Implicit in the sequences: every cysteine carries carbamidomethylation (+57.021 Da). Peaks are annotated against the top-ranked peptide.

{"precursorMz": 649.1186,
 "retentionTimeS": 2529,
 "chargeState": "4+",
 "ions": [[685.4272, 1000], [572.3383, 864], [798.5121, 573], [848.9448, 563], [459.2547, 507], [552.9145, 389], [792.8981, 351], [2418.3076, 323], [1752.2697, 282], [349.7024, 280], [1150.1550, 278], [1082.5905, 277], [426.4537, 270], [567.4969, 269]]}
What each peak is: 459.2547 -> y4, 572.3383 -> y5, 685.4272 -> y6, 798.5121 -> y7, 848.9448 -> b15^2, 1082.5905 -> b10
Possible identities:
1) LPMIATLNDLKEEDLVIILSQPK (90%)
Modified residues: none | Monoisotopic mass: 2592.4448 Da | Precursor error: +0.2 ppm | Intensity explained: 61% | Backbone bonds with an ion: 6 of 22 | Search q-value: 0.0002 | Protein match: ATP-dependent Clp protease ATP-binding subunit ClpX (clpX, A0AAE6G8E1) | Position in protein: 313-335 | Species: Myxococcus xanthus | Precursor neutral mass: 2592.445 Da | Residues the ladder does not order: L1-L10, K11-L15, S20-K23

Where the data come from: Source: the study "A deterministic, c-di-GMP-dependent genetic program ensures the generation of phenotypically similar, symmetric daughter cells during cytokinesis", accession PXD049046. Species: Myxococcus xanthus. Experimental condition: material: cells; treatment: biotin 100 µM and cephalexin 35 µg/ml; time: 4 h; medium: 1% CTT liquid medium; extract: streptavidin enrichment of biotinylated proteins, on-bead tryptic digest. Proteolysis: trypsin. The fragmentation method was HCD, and the measurements were made on Orbitrap Exploris 480.